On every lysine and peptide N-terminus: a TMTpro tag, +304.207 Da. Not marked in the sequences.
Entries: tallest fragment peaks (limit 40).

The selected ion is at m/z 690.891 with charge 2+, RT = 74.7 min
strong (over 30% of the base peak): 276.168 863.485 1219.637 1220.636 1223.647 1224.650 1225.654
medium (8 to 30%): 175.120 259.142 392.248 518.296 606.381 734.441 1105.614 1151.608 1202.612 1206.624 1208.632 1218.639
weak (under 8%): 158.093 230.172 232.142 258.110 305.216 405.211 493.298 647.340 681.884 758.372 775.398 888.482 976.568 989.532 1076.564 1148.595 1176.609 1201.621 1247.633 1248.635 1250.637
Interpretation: STLQEIETR
How sure: 99%
Mods: only the fixed ones
Molecular formula: C52[13C]7H102N14[15N]2O21
Calculated monoisotopic mass: 1379.7581 Da
Explained intensity: 35%
Bonds covered: 8 of 8
Protein match: Ephexin-1 (Ngef, Q8CHT1)
Neutral mass: 1379.767 Da
Order not fixed by the main ion series: none
Peak annotations:
* 158.093 = y1-NH3+
* 175.120 = y1+
* 259.142 = y2-NH3+
* 276.168 = y2+
* 305.216 = cleaved tag
* 392.248 = b1+
* 405.211 = y3+
* 493.298 = b2+
* 518.296 = y4+
* 606.381 = b3+
* 647.340 = y5+
* 681.884 = prec-H2O++
* 734.441 = b4+
* 758.372 = y6-NH3+
* 775.398 = y6+
* 863.485 = b5+
* 888.482 = y7+
* 976.568 = b6+
* 989.532 = y8+
* 1105.614 = b7+

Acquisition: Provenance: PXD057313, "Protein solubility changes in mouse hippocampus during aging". Source organism: Mus musculus. Conditions of this sample: run type: fraction series; material: hippocampus; fraction: 27. Protease for the digest: trypsin. MS2 spectra: HCD, acquired on Orbitrap Exploris 480.